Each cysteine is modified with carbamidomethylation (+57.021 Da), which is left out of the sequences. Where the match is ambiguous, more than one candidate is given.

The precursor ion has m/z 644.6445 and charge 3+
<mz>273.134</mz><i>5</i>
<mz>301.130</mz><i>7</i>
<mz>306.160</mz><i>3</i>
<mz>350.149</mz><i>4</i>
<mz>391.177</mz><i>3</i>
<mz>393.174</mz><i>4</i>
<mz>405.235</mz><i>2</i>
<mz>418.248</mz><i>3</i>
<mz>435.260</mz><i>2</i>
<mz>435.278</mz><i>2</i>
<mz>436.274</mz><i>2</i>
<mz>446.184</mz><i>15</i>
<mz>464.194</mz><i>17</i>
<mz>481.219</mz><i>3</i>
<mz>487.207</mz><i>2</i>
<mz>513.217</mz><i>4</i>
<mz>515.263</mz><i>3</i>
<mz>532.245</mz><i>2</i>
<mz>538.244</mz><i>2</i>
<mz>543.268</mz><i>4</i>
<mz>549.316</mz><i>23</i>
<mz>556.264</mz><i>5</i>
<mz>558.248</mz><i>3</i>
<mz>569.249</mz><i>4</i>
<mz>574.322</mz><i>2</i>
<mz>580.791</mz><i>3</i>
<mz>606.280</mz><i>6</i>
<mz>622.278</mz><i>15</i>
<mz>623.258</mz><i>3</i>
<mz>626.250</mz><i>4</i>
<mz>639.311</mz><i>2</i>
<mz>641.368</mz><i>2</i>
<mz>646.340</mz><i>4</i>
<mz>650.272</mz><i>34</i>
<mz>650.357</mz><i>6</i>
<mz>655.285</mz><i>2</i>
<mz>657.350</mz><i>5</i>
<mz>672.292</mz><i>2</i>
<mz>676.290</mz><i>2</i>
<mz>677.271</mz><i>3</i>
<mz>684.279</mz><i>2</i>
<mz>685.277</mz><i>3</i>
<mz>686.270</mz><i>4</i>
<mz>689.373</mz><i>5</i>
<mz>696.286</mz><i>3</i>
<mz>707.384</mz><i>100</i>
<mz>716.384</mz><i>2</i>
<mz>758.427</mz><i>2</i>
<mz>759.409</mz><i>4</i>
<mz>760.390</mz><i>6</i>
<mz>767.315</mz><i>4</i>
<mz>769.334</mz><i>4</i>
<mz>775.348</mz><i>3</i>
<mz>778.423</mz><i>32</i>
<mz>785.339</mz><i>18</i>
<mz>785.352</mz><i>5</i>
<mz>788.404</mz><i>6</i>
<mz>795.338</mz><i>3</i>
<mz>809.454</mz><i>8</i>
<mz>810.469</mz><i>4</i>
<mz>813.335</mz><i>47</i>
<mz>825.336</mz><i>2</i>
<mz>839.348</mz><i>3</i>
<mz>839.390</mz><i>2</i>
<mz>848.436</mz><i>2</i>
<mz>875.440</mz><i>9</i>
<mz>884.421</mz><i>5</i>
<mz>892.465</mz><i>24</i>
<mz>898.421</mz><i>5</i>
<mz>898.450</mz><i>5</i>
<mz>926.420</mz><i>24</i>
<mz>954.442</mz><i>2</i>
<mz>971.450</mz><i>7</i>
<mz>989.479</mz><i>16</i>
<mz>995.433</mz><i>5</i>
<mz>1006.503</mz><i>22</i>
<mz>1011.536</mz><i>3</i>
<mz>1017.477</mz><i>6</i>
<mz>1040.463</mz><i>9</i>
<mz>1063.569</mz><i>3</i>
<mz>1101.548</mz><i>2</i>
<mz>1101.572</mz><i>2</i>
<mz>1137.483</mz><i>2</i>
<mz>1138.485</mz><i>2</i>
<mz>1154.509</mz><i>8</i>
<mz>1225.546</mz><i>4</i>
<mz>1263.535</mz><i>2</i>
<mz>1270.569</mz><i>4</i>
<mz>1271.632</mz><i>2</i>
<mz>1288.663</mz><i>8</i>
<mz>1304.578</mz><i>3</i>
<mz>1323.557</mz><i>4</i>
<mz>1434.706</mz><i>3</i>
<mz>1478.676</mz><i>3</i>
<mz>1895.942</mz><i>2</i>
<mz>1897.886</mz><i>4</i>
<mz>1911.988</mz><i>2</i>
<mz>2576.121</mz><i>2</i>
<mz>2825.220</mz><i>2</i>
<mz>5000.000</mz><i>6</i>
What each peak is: 435.28 [y3], 549.32 [y4], 650.36 [y5], 707.38 [y6], 778.42 [y7], 892.47 [y8], 1006.50 [y9], 301.13 [b2], 464.19 [b3], 650.27 [b4], 813.34 [b5], 926.42 [b6], 1040.46 [b7], 1154.51 [b8], 1225.55 [b9], 418.25 [y3-NH3], 689.37 [y6-H2O], 875.44 [y8-NH3], 989.48 [y9-NH3], 1101.57 [y10-H2O], 446.18 [b3-H2O], 1137.48 [b8-NH3], 569.25 [b8-NH3++], 273.13 [a2], 622.28 [a4], 785.34 [a5], 898.42 [a6], 350.15 [YW internal], 513.22 [YYW internal], 1138.49 [b8-NH3 M+1]
Suggested sequence: HYYWYLNNAGTNFLR, 99%
PTMs: none; Chemical formula: C92H122N24O23; Precursor error: +0.1 ppm; Share of listed intensity explained: 66%; Bonds covered: 11 of 14; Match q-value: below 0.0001; Source protein: Plectin/eS10 N-terminal domain-containing protein (BJG266_LOCUS5939, A0A813PZD6); Order not fixed by the main ion series: H1-Y2, F13-R15

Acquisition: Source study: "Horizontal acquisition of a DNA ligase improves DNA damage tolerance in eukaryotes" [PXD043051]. The sample under study is from Adineta vaga. Conditions of this sample: material: whole animal soluble protein extract. The protease used was trypsin. Analysis was carried out on timsTOF Pro.